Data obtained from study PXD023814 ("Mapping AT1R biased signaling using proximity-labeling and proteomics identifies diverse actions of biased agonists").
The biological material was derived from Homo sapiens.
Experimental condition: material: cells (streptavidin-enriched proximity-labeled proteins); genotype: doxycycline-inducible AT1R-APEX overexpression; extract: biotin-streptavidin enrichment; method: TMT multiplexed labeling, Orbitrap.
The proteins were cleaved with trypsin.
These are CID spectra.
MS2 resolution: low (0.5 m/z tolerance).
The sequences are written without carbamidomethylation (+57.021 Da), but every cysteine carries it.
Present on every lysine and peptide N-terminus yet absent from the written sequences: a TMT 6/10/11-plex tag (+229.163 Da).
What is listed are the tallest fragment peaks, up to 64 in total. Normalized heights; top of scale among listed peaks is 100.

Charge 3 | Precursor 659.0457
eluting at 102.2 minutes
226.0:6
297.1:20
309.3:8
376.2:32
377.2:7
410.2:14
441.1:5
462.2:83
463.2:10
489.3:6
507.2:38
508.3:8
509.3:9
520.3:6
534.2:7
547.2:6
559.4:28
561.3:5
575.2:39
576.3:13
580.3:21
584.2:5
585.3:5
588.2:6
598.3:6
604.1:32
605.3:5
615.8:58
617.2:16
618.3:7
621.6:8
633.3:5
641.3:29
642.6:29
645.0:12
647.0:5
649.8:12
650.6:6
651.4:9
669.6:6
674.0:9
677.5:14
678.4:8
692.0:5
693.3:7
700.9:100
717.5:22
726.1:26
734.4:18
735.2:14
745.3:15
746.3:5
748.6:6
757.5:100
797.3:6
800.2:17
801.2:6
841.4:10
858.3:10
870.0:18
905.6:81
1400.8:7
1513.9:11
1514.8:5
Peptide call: NLFLTGNQLAVLPAGAF (prob. 0.90)
Modifications: only the fixed ones | Molecular formula: C90[13C]4H148N21[15N]O24 | Explained intensity: 61% | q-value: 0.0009 | Species: Homo sapiens | Precursor neutral mass: 1974.115 Da | Order not shown by the fragments: N1-F3, T5-Q8, P13-A14
Matched peaks:
mz,ion
462.2,y_5
463.2,y_5 13C
559.4,b_8++
575.2,y_6
604.1,b_3
605.3,b_3 13C
615.8,b_9++
642.6,b_10-H2O++
651.4,b_10++
674.0,y_7
692.0,b_11-H2O++
700.9,b_11++
717.5,b_4
745.3,y_8
746.3,y_8 13C
748.6,b_12-H2O++
757.5,b_12++
841.4,b_14++
858.3,y_9
870.0,b_15++
905.6,b_16++
1400.8,b_11
1513.9,b_12
1514.8,b_12 13C